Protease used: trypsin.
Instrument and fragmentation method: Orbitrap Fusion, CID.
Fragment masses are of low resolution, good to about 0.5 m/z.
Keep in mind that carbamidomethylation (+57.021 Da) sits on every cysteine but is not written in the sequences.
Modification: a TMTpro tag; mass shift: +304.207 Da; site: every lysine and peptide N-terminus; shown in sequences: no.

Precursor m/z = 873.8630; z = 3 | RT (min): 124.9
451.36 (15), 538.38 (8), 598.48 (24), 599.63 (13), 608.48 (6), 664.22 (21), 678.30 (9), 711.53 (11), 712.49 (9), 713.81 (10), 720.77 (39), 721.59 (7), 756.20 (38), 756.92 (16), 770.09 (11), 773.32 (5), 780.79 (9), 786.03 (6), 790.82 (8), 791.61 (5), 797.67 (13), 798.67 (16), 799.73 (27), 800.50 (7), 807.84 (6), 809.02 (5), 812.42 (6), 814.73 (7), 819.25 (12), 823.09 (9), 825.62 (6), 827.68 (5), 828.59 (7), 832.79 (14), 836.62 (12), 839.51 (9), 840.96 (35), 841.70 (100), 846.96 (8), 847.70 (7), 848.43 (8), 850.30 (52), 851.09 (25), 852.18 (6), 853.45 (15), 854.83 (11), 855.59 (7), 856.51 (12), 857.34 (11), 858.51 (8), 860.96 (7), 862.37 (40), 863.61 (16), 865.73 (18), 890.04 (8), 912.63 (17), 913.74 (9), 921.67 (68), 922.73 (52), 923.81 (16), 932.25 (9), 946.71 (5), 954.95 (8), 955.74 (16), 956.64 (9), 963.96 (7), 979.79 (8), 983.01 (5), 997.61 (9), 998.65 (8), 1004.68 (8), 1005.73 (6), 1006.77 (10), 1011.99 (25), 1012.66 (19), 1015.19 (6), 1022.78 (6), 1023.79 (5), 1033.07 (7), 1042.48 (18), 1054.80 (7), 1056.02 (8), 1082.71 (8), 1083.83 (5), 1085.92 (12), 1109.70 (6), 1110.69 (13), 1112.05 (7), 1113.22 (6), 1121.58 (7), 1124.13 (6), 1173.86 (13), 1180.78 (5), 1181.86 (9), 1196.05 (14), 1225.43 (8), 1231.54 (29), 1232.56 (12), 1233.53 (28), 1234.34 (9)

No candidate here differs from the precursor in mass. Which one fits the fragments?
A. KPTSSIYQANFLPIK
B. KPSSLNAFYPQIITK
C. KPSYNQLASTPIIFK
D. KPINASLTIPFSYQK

Best fit: C
Per candidate, the matched b and y ions number 10 for A, 6 for B, 15 for C and 2 for D.

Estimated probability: 0.99
Interpreted peaks:
- 921.67: y5 or b3
- 850.30: y12 2+ or b10 2+
- 720.77: b7 2+
- 756.20: b8 2+
- 840.96: b10-H2O 2+ or y12-H2O 2+
- 799.73: b9 2+
- 1011.99: b13 2+
- 598.48: y2
- 664.22: b6 2+
- 451.36: y1
- 711.53: y3 or y10 2+
- 1004.68: y6-H2O
- 1022.78: y6
- 1109.70: y7